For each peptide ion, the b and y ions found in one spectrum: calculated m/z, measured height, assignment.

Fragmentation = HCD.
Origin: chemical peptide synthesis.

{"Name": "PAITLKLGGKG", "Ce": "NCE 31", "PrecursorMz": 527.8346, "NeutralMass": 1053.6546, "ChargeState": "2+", "ms2": {"169.097": [1000, "b2"], "282.181": [500, "b3"], "318.177": [100, "y4"], "383.229": [150, "b4"], "431.261": [180, "y5"], "443.790": [220, "y9++"], "479.308": [160, "y10++"], "490.319": [240, "b10++"], "559.356": [180, "y6"], "672.440": [230, "y7"], "773.488": [830, "y8"], "851.535": [70, "b9"], "886.572": [620, "y9"], "957.609": [300, "y10"]}}

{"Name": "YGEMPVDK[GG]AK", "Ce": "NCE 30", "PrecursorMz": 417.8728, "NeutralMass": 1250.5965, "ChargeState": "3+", "ms2": {"147.113": [120, "y1"], "218.150": [190, "y2"], "221.092": [190, "b2"], "288.161": [10, "y4++"], "350.135": [820, "b3"], "386.222": [170, "y6++"], "451.742": [10, "y7++"], "460.288": [300, "y3"], "481.175": [350, "b4"], "575.315": [1000, "y4"], "578.228": [140, "b5"], "674.383": [170, "y5"], "771.436": [200, "y6"], "902.476": [10, "y7"]}}

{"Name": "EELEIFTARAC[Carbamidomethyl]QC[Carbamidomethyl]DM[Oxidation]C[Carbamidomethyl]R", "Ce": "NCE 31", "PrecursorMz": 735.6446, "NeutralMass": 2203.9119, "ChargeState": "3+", "ms2": {"175.119": [163, "y1"], "259.092": [628, "b2"], "335.150": [23, "y2"], "372.177": [128, "b3"], "482.185": [151, "y3"], "501.219": [116, "b4"], "636.739": [47, "y9++"], "672.257": [128, "y10++"], "722.781": [453, "y11++"], "757.243": [35, "y5"], "796.315": [1000, "y12++"], "852.857": [593, "y13++"], "917.379": [384, "y14++"], "973.921": [221, "y15++"], "1116.369": [23, "y8"]}}

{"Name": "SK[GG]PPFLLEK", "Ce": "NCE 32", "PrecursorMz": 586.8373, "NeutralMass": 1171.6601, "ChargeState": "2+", "ms2": {"147.113": [30, "y1"], "276.155": [10, "y2"], "330.177": [120, "b2"], "389.239": [20, "y3"], "422.252": [70, "y7++"], "502.324": [20, "y4"], "543.321": [10, "y8++"], "649.392": [20, "y5"], "746.445": [90, "y6"], "843.497": [1000, "y7"]}}

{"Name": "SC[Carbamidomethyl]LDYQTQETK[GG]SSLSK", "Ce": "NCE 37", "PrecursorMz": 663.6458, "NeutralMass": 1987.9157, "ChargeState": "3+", "ms2": {"147.113": [190, "y1"], "234.145": [460, "y2"], "248.070": [1000, "b2"], "347.229": [120, "y3"], "361.154": [80, "b3"], "432.743": [30, "y7++"], "434.261": [230, "y4"], "476.181": [160, "b4"], "521.293": [610, "y5"], "639.244": [50, "b5"], "757.378": [30, "y12++"], "763.431": [260, "y6"], "864.479": [370, "y7"], "871.434": [40, "y14++"], "993.521": [380, "y8"], "1121.580": [200, "y9"], "1222.627": [350, "y10"], "1350.686": [40, "y11"]}}

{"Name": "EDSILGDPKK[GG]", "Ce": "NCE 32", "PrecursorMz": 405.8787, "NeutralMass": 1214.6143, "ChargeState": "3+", "ms2": {"243.655": [200, "y3++"], "245.077": [80, "b2"], "261.156": [20, "y1"], "301.169": [20, "y4++"], "332.109": [140, "b3"], "386.222": [30, "y6++"], "389.251": [170, "y2"], "445.193": [50, "b4"], "486.303": [1000, "y3"], "601.330": [220, "y4"], "658.352": [270, "y5"], "771.436": [100, "y6"]}}

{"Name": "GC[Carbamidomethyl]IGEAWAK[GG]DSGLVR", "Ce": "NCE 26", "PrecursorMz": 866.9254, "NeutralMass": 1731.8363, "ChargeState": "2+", "ms2": {"175.119": [160, "y1"], "218.059": [460, "b2"], "274.187": [100, "y2"], "331.143": [120, "b3"], "387.271": [30, "y3"], "388.165": [90, "b4"], "444.293": [90, "y4"], "517.208": [150, "b5"], "531.325": [290, "y5"], "573.307": [60, "y9++"], "588.245": [240, "b6"], "608.825": [50, "y10++"], "646.352": [350, "y6"], "673.347": [70, "y11++"], "701.857": [380, "y12++"], "758.399": [500, "y13++"], "774.324": [200, "b7"], "838.415": [130, "y14++"], "845.361": [170, "b8"], "888.490": [580, "y7"], "959.527": [1000, "y8"], "1087.499": [170, "b9"], "1145.606": [990, "y9"], "1202.526": [140, "b10"], "1216.643": [720, "y10"], "1289.558": [40, "b11"], "1345.686": [160, "y11"], "1402.707": [520, "y12"], "1459.663": [30, "b13"], "1515.791": [90, "y13"], "1558.732": [80, "b14"]}}

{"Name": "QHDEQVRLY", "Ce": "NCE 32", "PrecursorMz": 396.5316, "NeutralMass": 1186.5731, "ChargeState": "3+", "ms2": {"182.081": [1000, "y1"], "266.125": [80, "b2"], "295.165": [50, "y2"], "381.152": [80, "b3"], "451.266": [670, "y3"], "510.194": [170, "b4"], "550.335": [570, "y4"], "678.393": [100, "y5"], "807.436": [30, "y6"], "922.463": [30, "y7"]}}

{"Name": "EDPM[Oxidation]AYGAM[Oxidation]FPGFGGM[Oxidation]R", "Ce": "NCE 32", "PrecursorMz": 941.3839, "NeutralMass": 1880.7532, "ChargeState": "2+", "ms2": {"175.119": [105, "y1"], "342.130": [92, "b3"], "436.197": [237, "y4"], "489.165": [118, "b4"], "560.202": [342, "b5"], "583.266": [53, "y5"], "640.287": [105, "y6"], "661.786": [26, "y12++"], "737.340": [1000, "y7"], "780.287": [39, "b7"], "819.349": [342, "y15++"], "851.324": [79, "b8"], "884.408": [368, "y8"], "998.359": [53, "b9"], "1102.481": [145, "y10"], "1159.502": [697, "y11"], "1322.566": [316, "y12"], "1393.603": [211, "y13"], "1540.638": [13, "y14"]}}

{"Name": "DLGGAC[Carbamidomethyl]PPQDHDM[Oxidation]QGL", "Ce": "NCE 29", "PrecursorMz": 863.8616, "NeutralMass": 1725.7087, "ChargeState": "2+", "ms2": {"229.118": [60, "b2"], "286.140": [30, "b3"], "317.182": [30, "y3"], "343.161": [110, "b4"], "414.198": [250, "b5"], "464.217": [20, "y4"], "528.724": [10, "y9++"], "574.229": [180, "b6"], "577.251": [170, "y10++"], "657.266": [100, "y11++"], "671.282": [20, "b7"], "716.303": [50, "y6"], "749.806": [40, "y14++"], "769.804": [20, "b14++"], "831.330": [20, "y7"], "959.389": [20, "y8"], "1056.442": [120, "y9"], "1153.494": [1000, "y10"], "1313.525": [120, "y11"], "1384.562": [20, "y12"], "1410.541": [20, "b13"], "1498.605": [20, "y14"]}}